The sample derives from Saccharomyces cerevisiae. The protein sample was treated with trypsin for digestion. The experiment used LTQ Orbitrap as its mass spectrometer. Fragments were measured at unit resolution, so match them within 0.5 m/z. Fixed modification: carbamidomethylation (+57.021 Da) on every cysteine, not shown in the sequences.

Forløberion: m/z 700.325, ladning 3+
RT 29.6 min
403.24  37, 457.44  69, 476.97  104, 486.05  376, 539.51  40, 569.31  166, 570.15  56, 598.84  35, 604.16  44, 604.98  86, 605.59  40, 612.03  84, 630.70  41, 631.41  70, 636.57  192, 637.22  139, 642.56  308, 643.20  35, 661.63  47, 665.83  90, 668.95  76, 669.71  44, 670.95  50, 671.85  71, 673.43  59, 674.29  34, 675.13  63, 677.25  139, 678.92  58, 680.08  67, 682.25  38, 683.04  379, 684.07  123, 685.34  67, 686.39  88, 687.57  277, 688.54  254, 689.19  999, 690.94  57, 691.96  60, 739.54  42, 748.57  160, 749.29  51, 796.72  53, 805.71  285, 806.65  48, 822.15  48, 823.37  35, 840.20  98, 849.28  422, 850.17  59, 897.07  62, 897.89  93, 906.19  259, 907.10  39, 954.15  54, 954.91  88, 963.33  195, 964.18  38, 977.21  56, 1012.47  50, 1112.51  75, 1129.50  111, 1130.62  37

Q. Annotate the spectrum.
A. 403.24 -> b4, 486.05 -> y9^2, 604.16 -> b6, 612.03 -> y11^2, 642.56 -> y18^3, 677.25 -> y6-H2O, 748.57 -> y14^2, 805.71 -> y15^2, 849.28 -> y16^2, 906.19 -> y17^2, 963.33 -> y18^2, 1129.50 -> b11, 1130.62 -> b11 iso1

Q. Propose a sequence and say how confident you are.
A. SSNNSNSSVHDFGAHTPVNK (high, 99%)